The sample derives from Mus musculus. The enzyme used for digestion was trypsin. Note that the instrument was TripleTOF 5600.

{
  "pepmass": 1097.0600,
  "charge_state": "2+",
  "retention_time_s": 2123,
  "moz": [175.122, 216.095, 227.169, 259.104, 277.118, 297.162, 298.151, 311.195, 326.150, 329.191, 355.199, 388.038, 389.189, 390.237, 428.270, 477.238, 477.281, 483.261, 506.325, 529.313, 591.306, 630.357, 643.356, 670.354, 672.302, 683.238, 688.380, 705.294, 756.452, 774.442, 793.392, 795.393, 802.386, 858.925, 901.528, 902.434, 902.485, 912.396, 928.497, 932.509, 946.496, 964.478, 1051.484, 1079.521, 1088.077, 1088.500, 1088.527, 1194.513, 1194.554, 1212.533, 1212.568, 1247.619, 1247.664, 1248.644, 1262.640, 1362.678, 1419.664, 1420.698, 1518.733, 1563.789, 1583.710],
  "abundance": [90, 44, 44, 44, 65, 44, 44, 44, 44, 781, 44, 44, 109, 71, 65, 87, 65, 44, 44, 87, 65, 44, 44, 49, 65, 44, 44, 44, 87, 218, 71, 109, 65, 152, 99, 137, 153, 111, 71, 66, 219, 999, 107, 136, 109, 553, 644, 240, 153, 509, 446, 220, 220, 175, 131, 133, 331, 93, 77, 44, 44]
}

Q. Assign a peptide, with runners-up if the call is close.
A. IIYSPTVGDPIDEYTTVPGR - 99%

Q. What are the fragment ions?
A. 175.122 [y1]; 329.191 [y3]; 529.313 [y5]; 630.357 [y6]; 1247.619 [y11]; 1362.678 [y12]; 1419.664 [y13]; 1518.733 [y14]; 858.925 [y16++]; 902.434 [y17++]; 390.237 [b3]; 774.442 [b7]; 946.496 [b9]; 1088.527 [parent-NH3++]; 355.199 [int. PTVG]

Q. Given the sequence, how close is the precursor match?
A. m/z (calc) = 1097.0573; error = +2.4 ppm.

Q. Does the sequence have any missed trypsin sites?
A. No.